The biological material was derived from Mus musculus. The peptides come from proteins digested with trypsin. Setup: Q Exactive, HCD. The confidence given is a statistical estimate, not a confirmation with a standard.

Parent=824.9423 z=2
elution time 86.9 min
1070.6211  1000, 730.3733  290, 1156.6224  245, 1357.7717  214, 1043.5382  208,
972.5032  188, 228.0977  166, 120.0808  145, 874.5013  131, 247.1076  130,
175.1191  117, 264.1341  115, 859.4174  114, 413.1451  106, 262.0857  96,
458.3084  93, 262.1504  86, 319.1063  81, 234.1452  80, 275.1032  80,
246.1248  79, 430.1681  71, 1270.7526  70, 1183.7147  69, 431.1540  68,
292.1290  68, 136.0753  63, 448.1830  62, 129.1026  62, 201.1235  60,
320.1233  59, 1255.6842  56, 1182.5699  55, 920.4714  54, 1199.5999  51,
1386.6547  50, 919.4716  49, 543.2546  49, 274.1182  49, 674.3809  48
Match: QYSSLPVSLSEGLLR
Conf.: fairly confident
Molecular formula: C73H121N19O24; Calculated monoisotopic mass: 1647.8832 Da; Precursor error: -8.0 ppm; Intensity explained: 44%; Bond coverage: 7 of 14; Protein match: Mucin-2 (Fcgbpl1, E9PVG8); Position in protein: 139-153; Taxon: Mus musculus; Precursor neutral mass: 1647.870 Da; Residues whose order the peaks leave open: Q1-Y2, P6-V7, S8-L9, S10-E11, G12-L14
Peak assignments:
1070.6211  1000 (y(10)), 730.3733  290 (unknown), 1156.6224  245 (unknown), 1357.7717  214 (y(13)), 1043.5382  208 (unknown),
972.5032  188 (unknown), 228.0977  166 (unknown), 120.0808  145 (unknown), 874.5013  131 (y(8)), 247.1076  130 (unknown),
175.1191  117 (y(1)), 264.1341  115 (a(2)), 859.4174  114 (unknown), 413.1451  106 (unknown), 262.0857  96 (unknown),
458.3084  93 (y(4)), 262.1504  86 (unknown), 319.1063  81 (unknown), 234.1452  80 (unknown), 275.1032  80 (b(2)-17),
246.1248  79 (unknown), 430.1681  71 (unknown), 1270.7526  70 (unknown), 1183.7147  69 (y(11)), 431.1540  68 (unknown),
292.1290  68 (b(2)), 136.0753  63 (imm. Y), 448.1830  62 (b(4)-18), 129.1026  62 (unknown), 201.1235  60 (internal-SL),
320.1233  59 (unknown), 1255.6842  56 (unknown), 1182.5699  55 (unknown), 920.4714  54 (unknown), 1199.5999  51 (unknown),
1386.6547  50 (unknown), 919.4716  49 (unknown), 543.2546  49 (unknown), 274.1182  49 (b(2)-18), 674.3809  48 (y(6))